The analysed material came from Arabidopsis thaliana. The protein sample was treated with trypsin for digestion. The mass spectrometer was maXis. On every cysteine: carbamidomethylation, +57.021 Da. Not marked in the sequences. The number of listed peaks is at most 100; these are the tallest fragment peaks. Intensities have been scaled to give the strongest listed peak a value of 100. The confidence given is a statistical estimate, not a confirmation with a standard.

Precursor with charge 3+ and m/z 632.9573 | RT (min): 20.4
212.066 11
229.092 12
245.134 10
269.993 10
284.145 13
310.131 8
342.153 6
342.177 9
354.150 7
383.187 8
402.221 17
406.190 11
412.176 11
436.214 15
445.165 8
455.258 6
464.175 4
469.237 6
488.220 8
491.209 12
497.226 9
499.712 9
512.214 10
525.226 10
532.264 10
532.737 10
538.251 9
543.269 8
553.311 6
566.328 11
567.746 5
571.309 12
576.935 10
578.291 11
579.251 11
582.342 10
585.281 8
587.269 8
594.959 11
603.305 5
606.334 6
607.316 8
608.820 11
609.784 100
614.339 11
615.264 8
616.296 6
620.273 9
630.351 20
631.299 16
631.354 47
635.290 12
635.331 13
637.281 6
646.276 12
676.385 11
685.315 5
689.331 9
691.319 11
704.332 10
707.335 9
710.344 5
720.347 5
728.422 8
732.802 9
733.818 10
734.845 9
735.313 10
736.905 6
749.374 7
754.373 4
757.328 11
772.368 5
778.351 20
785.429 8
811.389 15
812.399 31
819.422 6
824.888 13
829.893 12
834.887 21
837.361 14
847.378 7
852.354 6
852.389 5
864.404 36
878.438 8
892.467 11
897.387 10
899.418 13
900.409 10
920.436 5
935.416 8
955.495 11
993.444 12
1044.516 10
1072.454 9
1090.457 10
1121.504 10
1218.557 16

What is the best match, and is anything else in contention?
NNISSYPQETSDREEK
Confidence: firm, 99%

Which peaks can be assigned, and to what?
212.066 = b2-17, 229.092 = b2, 342.177 = b3, 488.220 = y8-18^2+, 497.226 = y8^2+, 609.784 = y10^2+, 691.319 = y11^2+, 778.351 = y13^2+, 834.887 = y14^2+, 847.378 = y7-17, 864.404 = y7, 993.444 = y8, 1121.504 = y9, 1218.557 = y10

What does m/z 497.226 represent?
m/z 497.226, ion y8^2+, the last 8 residues (ETSDREEK), charge 2+.

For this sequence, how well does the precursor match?
The error is +0.2 ppm relative to the theoretical m/z of 632.9572.

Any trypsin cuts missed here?
Number missed: 1, directly after R13.

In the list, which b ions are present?
b2 and b3.